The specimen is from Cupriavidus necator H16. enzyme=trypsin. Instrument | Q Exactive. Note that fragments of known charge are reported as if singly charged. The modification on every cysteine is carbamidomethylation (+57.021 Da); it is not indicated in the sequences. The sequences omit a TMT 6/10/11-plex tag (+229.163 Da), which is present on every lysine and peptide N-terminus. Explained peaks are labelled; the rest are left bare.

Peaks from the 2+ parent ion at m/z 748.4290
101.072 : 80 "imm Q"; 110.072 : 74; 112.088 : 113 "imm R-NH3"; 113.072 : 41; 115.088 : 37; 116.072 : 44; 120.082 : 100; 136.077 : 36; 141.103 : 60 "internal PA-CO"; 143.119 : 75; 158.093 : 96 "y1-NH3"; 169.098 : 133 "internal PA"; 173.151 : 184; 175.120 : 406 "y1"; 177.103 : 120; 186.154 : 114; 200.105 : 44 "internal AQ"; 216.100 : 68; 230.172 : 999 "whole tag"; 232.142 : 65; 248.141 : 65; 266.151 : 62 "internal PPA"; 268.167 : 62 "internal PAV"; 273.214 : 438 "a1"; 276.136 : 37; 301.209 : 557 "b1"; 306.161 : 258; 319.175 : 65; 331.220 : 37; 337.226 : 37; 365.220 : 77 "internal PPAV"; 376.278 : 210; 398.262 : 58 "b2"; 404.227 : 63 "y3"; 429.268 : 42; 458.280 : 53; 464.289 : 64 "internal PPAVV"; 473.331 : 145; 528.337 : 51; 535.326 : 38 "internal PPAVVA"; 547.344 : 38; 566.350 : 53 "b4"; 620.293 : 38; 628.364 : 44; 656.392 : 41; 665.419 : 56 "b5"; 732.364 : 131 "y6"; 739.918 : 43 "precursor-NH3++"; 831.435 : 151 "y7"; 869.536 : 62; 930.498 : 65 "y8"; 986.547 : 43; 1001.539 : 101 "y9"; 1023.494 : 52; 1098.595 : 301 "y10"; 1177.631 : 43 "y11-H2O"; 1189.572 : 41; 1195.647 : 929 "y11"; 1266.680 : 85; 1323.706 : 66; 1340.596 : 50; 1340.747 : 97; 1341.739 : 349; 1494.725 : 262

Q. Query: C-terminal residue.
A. Arginine (R)

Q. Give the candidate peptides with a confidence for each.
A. APPAVVAQETQR (0.90)

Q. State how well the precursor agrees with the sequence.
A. By calculation the m/z is 748.4251, which means an error of +5.2 ppm.

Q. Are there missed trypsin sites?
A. There are none.

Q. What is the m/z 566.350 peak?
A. m/z 566.350 is labelled b4, which refers to the first 4 residues (APPA), charge 1+.

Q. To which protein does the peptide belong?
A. Valine--tRNA ligase (valS, Q0K841), residues 924 to 935.